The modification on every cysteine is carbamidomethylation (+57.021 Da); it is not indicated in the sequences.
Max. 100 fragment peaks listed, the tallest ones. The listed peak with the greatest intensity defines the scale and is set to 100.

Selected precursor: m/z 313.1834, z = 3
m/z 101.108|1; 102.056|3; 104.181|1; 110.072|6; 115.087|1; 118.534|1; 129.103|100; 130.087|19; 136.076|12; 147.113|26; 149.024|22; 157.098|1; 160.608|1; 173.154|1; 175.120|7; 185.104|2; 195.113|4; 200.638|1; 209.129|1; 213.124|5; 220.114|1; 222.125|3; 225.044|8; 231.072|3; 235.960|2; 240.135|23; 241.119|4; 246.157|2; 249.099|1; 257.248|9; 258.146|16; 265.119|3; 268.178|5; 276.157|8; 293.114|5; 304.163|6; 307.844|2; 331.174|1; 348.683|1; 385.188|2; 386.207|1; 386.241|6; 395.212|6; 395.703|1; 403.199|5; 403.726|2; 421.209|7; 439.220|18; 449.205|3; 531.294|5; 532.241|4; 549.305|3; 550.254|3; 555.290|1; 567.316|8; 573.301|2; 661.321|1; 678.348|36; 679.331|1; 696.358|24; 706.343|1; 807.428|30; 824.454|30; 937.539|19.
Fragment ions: 147.113 -> y1+ +K | 276.157 -> y2+ +E | 439.220 -> y3+ +Y | 220.114 -> y3++ | 567.316 -> y4+ +K | 696.358 -> y5+ +E | 348.683 -> y5++ | 824.454 -> y6+ +K | 129.103 -> y1-H2O+ | 130.087 -> y1-NH3+ | 258.146 -> y2-H2O+ | 421.209 -> y3-H2O+ | 549.305 -> y4-H2O+ | 678.348 -> y5-H2O+ | 679.331 -> y5-NH3+ | 807.428 -> y6-NH3+ | 403.726 -> y6-H2O++ | 937.539 -> precursor+ | 265.119 -> internal YE-CO | 293.114 -> internal YE | 386.241 -> internal KEK | 550.254 -> internal EKYE | 101.108 -> immonium K | 102.056 -> immonium E | 136.076 -> immonium Y
Rank 1: LKEKYEK
How sure: firm
Alternative assignments: n/a
Error: +0.4 ppm
Bonds covered: 6 of 6
Measured neutral mass: 936.528 Da
Residues the ladder does not order: none

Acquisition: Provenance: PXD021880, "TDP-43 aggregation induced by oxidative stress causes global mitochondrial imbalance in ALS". This one is from Mus musculus. The digestion used trypsin. Instrument used: Q Exactive HF. Note that fragments of known charge are reported as if singly charged.